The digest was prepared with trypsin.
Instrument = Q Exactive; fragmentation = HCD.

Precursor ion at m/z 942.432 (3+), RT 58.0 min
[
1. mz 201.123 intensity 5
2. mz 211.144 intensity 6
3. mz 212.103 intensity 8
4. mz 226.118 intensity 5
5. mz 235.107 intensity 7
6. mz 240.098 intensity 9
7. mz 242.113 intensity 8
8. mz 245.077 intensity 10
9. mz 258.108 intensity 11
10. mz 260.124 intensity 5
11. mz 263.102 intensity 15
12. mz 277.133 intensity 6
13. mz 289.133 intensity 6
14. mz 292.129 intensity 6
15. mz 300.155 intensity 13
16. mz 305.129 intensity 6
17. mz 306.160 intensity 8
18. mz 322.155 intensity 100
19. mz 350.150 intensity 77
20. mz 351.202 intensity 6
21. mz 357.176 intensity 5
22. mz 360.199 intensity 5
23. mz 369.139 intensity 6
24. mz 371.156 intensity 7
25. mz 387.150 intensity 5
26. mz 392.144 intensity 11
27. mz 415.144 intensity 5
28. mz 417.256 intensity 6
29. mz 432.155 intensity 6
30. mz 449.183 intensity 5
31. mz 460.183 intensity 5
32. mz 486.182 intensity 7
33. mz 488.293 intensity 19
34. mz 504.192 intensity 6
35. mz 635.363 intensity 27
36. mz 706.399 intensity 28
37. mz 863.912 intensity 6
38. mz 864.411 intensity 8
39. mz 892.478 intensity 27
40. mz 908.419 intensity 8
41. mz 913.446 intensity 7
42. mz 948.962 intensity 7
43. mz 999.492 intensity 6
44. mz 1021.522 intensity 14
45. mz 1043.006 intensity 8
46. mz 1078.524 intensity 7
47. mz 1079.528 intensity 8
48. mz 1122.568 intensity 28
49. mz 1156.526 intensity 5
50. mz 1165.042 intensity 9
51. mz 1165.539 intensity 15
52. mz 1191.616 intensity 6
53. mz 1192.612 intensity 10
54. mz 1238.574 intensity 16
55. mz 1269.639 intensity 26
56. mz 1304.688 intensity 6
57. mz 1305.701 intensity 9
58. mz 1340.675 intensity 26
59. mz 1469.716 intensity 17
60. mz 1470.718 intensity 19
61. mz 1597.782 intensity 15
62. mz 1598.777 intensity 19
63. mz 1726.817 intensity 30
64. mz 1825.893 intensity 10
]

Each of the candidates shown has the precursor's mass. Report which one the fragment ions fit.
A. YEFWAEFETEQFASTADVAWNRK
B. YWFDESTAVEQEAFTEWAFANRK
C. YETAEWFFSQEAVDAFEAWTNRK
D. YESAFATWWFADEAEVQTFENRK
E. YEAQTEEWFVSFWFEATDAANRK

B fits best. The b and y ions that match come to 1 for A, 21 for B, 2 for C, 2 for D and 3 for E.

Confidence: firm, 99%
Fragment matches:
235.107	internal-FD-CO
240.098	internal-EQ-H2O
242.113	internal-STA-H2O
245.077	internal-DE
258.108	internal-EQ
260.124	internal-STA
263.102	internal-FD
300.155	internal-AVE
322.155	a2
350.150	b2
357.176	internal-VEQ
369.139	internal-EQE-H2O
387.150	internal-EQE
392.144	internal-FDE
417.256	y3
449.183	internal-WFD
488.293	y4
635.363	y5
706.399	y6
863.912	y14++
864.411	y14++ iso1
892.478	y7
913.446	y15++
948.962	y16++
999.492	y17++
1021.522	y8
1043.006	y18++
1122.568	y9
1156.526	y20-NH3++
1165.042	y20++
1165.539	y20++ iso1
1238.574	y21++
1269.639	y10
1340.675	y11
1469.716	y12
1470.718	y12 iso1
1597.782	y13
1598.777	y13 iso1
1726.817	y14
1825.893	y15